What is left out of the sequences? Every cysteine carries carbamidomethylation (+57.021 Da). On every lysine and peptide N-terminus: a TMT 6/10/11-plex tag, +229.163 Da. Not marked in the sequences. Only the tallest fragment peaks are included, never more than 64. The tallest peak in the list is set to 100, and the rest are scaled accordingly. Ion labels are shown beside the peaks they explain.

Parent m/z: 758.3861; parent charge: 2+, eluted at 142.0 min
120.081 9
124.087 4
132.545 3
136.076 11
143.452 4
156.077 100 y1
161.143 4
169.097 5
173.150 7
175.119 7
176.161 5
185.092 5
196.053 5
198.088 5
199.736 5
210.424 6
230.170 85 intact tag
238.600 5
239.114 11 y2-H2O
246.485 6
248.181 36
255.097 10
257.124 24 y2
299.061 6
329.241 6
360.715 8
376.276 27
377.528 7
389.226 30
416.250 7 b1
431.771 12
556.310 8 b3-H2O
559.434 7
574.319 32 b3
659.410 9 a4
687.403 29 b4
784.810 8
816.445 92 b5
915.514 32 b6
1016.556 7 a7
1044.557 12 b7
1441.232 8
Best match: WGTIEVENTTH
Estimated confidence: 99%
Modified residues: only the fixed ones
Bond coverage: 8 of 10
Protein's organism: Homo sapiens
Precursor neutral mass: 1514.758 Da
Cleavage: one end was not made by the enzyme
Residues whose order the peaks leave open: G2-T3, N8-T9

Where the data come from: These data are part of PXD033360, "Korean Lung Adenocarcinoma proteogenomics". Organism: Homo sapiens. Sample conditions: material: lung tissue; clinical group: never-smoker lung adenocarcinoma without EGFR or ALK alteration; extract: tryptic peptides, high-pH reversed-phase fraction, global proteome; fraction: 11. The proteins had been digested by trypsin. MS/MS on Q Exactive, fragmentation by HCD.